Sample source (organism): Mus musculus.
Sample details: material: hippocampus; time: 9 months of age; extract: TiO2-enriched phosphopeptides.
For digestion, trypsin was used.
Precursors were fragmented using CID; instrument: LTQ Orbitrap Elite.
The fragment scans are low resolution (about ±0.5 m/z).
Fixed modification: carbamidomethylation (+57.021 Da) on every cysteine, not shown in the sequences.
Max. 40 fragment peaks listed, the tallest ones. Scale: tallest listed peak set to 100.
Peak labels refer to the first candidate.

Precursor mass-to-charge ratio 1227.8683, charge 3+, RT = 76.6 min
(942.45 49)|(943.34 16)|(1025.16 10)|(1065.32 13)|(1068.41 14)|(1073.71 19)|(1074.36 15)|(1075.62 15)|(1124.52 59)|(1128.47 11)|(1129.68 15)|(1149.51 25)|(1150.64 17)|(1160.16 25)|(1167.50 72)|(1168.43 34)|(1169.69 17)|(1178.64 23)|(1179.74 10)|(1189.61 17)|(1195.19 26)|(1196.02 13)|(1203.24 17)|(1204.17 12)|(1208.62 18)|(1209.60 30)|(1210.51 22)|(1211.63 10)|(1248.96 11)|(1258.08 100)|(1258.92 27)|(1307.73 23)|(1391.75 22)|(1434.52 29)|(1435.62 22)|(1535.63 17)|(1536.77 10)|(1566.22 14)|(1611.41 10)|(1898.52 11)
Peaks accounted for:
mz,ion
942.45,y8+
1128.47,y10+
1073.71,y18++
1124.52,y19++
1209.60,y21++
1258.08,y22++
1391.75,y25++
1566.22,y28++
1068.41,b11+
1167.50,b12+
1434.52,b15+
1535.63,b16+
1075.62,y19-H3PO4++
1248.96,y22-H2O++
1149.51,b12-H2O+
1025.16,y17++ or y18-H3PO4++
1195.19,precursor-H3PO4+++
943.34,y8+ isotope
1150.64,b12-H2O+ isotope
1168.43,b12+ isotope
1435.62,b15+ isotope
1536.77,b16+ isotope
Candidates, best first:
1. GPSPLVTM[+15.9949]TPAVPAVTPVDEES[+79.9663]S[+79.9663]DGEPDQEAVQR - 60%
2. GPSPLVTM[+15.9949]TPAVPAVT[+79.9663]PVDEES[+79.9663]SDGEPDQEAVQR - 15%
3. GPSPLVTM[+15.9949]TPAVPAVT[+79.9663]PVDEESS[+79.9663]DGEPDQEAVQR - 15%
Too few site-determining ions to place the modification firmly.
Source protein: Serine/threonine-protein kinase SIK3 (Sik3, Q6P4S6) | Species: Mus musculus | Measured neutral mass: 3680.583 Da